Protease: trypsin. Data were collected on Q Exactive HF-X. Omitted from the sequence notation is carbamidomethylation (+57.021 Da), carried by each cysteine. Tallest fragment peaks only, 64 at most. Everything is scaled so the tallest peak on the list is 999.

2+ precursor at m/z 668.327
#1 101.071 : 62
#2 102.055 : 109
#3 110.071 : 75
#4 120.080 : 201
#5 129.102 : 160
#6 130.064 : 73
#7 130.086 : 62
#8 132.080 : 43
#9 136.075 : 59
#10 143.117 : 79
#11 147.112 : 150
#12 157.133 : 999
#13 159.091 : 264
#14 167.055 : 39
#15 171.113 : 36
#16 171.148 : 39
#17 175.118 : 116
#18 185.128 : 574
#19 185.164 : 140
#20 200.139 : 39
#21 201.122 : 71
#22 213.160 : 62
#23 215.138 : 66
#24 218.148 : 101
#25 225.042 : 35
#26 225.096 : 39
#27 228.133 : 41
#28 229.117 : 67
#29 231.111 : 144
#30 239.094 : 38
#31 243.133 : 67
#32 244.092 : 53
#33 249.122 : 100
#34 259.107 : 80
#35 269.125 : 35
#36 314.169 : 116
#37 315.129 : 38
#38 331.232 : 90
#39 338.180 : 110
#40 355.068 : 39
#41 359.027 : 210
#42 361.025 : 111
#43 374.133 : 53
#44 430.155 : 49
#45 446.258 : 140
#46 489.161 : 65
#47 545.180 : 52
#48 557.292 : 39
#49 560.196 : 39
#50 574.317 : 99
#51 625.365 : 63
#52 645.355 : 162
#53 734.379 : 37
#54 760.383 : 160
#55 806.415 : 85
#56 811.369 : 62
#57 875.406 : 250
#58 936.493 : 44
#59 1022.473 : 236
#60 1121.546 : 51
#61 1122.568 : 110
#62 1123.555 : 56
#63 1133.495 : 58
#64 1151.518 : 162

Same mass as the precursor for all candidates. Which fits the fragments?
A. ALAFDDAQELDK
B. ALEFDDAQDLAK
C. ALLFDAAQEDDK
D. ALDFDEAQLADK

Select B (ALEFDDAQDLAK). Compare the matched b and y ions: 3 for A, 12 for B, 3 for C and 6 for D.

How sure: 99%
Peaks accounted for: [(157.133, "a2"), (185.128, "b2"), (875.406, "y8"), (1022.473, "y9"), (120.080, "imm(F)"), (1151.518, "y10"), (645.355, "y6"), (760.383, "y7"), (129.102, "y1-H2O"), (147.112, "y1"), (446.258, "y4"), (314.169, "b3"), (102.055, "imm(E)"), (218.148, "y2"), (574.317, "y5"), (331.232, "y3"), (201.122, "y2-NH3"), (243.133, "internal LE"), (229.117, "internal DL"), (215.138, "internal LE-CO"), (101.071, "imm(Q)"), (130.086, "y1-NH3"), (1133.495, "y10-H2O"), (244.092, "internal QD"), (430.155, "internal DDAQ"), (200.139, "y2-H2O"), (557.292, "y5-NH3"), (315.129, "internal DAQ")]